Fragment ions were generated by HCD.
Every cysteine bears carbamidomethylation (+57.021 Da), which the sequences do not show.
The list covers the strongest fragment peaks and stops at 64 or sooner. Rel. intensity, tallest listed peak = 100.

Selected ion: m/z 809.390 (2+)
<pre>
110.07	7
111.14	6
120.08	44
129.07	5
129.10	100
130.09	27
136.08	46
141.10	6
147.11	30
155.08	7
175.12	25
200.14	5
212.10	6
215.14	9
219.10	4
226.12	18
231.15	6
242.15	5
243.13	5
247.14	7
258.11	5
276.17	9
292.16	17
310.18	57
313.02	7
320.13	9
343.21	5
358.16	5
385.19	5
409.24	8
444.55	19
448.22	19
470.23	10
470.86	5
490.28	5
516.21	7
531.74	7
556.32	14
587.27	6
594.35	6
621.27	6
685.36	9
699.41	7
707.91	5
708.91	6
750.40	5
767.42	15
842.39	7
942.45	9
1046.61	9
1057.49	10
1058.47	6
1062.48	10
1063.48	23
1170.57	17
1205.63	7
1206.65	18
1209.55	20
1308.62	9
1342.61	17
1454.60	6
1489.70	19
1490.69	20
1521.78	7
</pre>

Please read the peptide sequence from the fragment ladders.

The 2+ precursor ion, m/z 809.390, has neutral mass 1616.765 Da.

The y ladder begins at 19.018 (water plus a proton) and is read from the C-terminus:
y1 147.11: +128.09 = K
y2 310.18: +163.07 = Y
y3 409.24: +99.06 = V
y4 556.32: +147.08 = F
y5 685.36: +129.04 = E
y7 942.45: +257.09 = a gap (could be C(+57.02) + P, or E + Q, in either order)
y8 1057.49: +115.04 = D
y9 1170.57: +113.08 = L/I
y11 1342.61: +172.04 = a gap (could be D + G, in either order)
y12 1489.70: +147.09 = F
From the last y ion to the intact peptide (MH+): 128.07 = K

b series, reading in from the N-terminus, initial value a proton (1.007):
b2 276.17: +275.16 = a gap (could be F + K, in either order)
b4 448.22: +172.05 = a gap (could be D + G, in either order)
b 1062.48: +614.26 = a stretch of undetermined residues
b 1209.55: +147.07 = F
b 1308.62: +99.07 = V
Last b ion to whole peptide (MH+, less water): 291.14 = a gap (could be K + Y, in either order)

So far the sequence reads KF{172.05}LD{257.09}EFVYK, with masses in place of the unread parts. L is written for L/I.

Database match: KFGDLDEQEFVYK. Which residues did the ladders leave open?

Gap 172.05 -> GD (172.048)
Gap 257.09 -> EQ (257.101)
Total: 1616.772 Da calculated, 1616.765 Da from the precursor.

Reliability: 0.99
Fragment assignments: {"y1-H2O": 129.10, "y2": 310.18, "imm Y": 136.08, "imm F": 120.08, "y1": 147.11, "y1-NH3": 130.09, "b10": 1209.55, "y12 isotope": 1490.69, "y12": 1489.70, "b4": 448.22, "y9": 1170.57, "y11": 1342.61, "y4": 556.32, "b9": 1062.48, "y8": 1057.49, "y7": 942.45, "y5": 685.36, "b11": 1308.62, "b2": 276.17, "internal-FGD": 320.13, "y3": 409.24, "b9++": 531.74, "internal-FV": 247.14, "internal-LDE": 358.16, "internal-EQ": 258.11}